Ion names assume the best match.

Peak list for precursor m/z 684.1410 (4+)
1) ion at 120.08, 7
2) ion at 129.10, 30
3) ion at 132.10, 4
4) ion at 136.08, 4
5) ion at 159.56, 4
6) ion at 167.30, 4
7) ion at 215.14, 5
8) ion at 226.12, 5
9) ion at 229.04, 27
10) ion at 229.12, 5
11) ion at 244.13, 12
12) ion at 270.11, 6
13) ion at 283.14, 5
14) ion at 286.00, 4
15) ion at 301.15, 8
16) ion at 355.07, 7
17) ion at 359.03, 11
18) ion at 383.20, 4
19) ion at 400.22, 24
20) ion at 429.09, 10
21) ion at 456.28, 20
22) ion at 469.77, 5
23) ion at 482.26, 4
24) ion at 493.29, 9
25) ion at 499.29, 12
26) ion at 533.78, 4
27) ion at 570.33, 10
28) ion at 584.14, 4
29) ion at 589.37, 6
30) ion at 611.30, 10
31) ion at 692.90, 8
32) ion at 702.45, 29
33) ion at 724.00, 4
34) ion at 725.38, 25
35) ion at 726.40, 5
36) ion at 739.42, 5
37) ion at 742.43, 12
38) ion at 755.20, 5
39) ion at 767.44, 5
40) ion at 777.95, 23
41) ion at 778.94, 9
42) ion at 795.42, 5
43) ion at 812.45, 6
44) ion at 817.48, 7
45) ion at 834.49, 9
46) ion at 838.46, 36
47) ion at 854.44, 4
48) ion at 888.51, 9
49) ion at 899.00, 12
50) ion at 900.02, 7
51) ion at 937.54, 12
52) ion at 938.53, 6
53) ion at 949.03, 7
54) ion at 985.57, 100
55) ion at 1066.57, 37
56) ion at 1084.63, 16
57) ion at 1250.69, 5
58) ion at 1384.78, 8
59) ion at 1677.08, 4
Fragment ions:
985.57 → y_9
1066.57 → b_10
838.46 → b_8
702.45 → y_6
725.38 → b_7
400.22 → internal-VGDK
777.95 → y_15^2
456.28 → b_4
1084.63 → y_10
742.43 → y_14^2
937.54 → b_9
899.00 → y_17^2
244.13 → b_2
611.30 → internal-PGDIVE
888.51 → y_8
493.29 → y_9^2
834.49 → y_16^2
692.90 → y_13^2
301.15 → internal-GDK
1384.78 → y_13
817.48 → y_7
589.37 → y_5
270.11 → internal-PGD
1250.69 → b_12
229.12 → internal-DI
226.12 → b_2-H2O
215.14 → internal-LT
132.10 → y_1
533.78 → b_10^2
482.26 → internal-PGDIV
Candidate: KDIVPGDIVEIAVGDKVPADIRLTSI, 0.99
Mods: none | Molecular formula: C122H209N31O39 | Calculated mass: 2732.5324 Da | Error: +0.9 ppm | Backbone bonds with an ion: 16 of 25 | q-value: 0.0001 | Source protein: Sarcoplasmic/endoplasmic reticulum calcium ATPase 2 (ATP2A2, P16615) | Location: 143-168 | Protein's organism: Homo sapiens | Observed mass: 2732.535 Da

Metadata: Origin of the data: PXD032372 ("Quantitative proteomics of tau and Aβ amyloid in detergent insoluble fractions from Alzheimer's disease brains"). This sample is of Homo sapiens origin. Sample details: material: frontal cortex; clinical group: Alzheimer's disease. Proteins were proteolysed with Lys-N. The fragmentation method was HCD, and the measurements were made on Orbitrap Eclipse.